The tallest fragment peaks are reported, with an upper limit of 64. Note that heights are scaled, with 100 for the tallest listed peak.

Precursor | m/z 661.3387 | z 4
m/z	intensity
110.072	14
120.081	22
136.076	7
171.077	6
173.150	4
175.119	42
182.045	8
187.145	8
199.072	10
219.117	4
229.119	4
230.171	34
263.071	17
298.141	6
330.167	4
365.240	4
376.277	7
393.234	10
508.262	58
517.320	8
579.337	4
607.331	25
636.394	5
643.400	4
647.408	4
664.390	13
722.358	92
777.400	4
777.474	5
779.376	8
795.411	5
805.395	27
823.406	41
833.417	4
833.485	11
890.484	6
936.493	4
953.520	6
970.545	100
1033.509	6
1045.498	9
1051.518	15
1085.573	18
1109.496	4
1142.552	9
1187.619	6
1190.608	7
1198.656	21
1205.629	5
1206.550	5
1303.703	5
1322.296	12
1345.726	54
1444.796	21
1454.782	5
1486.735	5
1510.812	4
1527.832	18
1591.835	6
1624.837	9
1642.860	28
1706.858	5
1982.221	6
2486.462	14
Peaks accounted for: {"y1 +R": 175.119, "y3 +K(tmt)D": 647.408, "y4 +W": 833.485, "y5 +H": 970.545, "y6 +D": 1085.573, "y7 +L": 1198.656, "y8 +F": 1345.726, "y9 +V": 1444.796, "y10 +M(ox)": 1591.835, "y11 +D": 1706.858, "b1 +(tmt)-Y": 393.234, "b2 +D": 508.262, "b3 +V": 607.331, "b4 +D": 722.358, "b5 +T": 823.406, "b6 +L": 936.493, "b7 +D": 1051.518, "y5-17": 953.520, "y10-64": 1527.832, "y11-64": 1642.860, "b5-18": 805.395, "b7-18": 1033.509, "a1": 365.240, "a3": 579.337, "a5": 795.411, "int LD": 229.119, "int DM(ox)": 263.071, "int DTL": 330.167, "H immonium": 110.072, "F immonium": 120.081, "Y immonium": 136.076, "tag ion": 230.171}
Candidate sequences: {"(tmt)-YDVDTLDM(ox)VFLDHWK(tmt)DR": "99%"}
Modified residues: a TMT 6/10/11-plex tag on the N-terminus, oxidation on M8 and a TMT 6/10/11-plex tag on K15; Chemical formula: C114[13C]8H182N26[15N]2O35S; Monoisotopic mass: 2641.3252 Da; Precursor error: +0.2 ppm; Share of listed intensity explained: 78%; Source protein: Catechol O-methyltransferase (COMT, P21964); Measured neutral mass: 2641.326 Da; Order not shown by the fragments: K15-D16

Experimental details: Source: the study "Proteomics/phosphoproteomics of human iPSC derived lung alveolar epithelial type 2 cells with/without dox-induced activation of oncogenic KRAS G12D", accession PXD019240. This sample is of Homo sapiens origin. Conditions of this sample: strain: iPSC line with NKX2-1 GFP and SFTPC tdTomato reporters; material: iPSC-derived alveolar epithelial type 2 cells; genotype: doxycycline-inducible KRAS G12D in AAVS1; extract: whole proteome; tmt mix: doxycycline vs vehicle. Proteins were proteolysed with trypsin. Analysis was carried out on Q Exactive HF-X. The peak lists were processed by MaxQuant, which moves fragments of known charge to their 1+ m/z.